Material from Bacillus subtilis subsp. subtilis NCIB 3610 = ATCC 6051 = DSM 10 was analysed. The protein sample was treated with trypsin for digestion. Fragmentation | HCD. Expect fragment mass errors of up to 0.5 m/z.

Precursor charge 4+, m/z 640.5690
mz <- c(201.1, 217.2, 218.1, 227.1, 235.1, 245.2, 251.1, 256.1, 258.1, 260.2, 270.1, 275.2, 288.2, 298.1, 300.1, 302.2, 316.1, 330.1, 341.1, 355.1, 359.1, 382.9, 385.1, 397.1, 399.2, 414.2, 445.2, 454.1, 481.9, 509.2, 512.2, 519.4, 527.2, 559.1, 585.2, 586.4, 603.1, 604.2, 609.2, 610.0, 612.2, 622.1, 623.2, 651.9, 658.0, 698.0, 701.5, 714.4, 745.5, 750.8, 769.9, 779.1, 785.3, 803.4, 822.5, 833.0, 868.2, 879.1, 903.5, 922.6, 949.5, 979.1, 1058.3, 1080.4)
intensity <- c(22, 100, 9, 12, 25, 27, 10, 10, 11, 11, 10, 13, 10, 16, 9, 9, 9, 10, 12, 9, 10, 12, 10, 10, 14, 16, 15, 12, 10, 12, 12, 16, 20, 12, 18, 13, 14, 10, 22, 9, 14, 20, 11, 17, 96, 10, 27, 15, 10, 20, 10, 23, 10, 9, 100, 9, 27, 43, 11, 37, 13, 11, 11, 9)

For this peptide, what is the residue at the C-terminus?
Lysine, symbol K.

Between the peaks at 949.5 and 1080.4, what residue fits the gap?
They sit 130.9 apart, and that matches methionine (M) (residue mass 131.0).

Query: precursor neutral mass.
Multiplying (m/z − 1.00728) by 4 gives a neutral mass of 2558.247 Da.

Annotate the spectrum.
a2	217.2
b2-H2O	227.1
b2	245.2
y2	275.2
a3	288.2
b3-H2O	298.1
b3	316.1
b4	445.2
y4	519.4
b6	603.1
y11²⁺	658.0
y12²⁺	714.4
y13²⁺	779.1
b8	803.4
y14²⁺	822.5
y15²⁺	879.1
y16²⁺	922.6
y8	949.5
y17²⁺	979.1
y19²⁺	1058.3
y9	1080.4

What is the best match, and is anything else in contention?
MIAEGTLSLSELPHMADEDIMKK
P(correct): 0.99

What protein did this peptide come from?
Putative DNA-3-methyladenine glycosylase YfjP (yfjP, O31544), residues 190 to 212.

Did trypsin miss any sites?
The peptide has 1, after K22.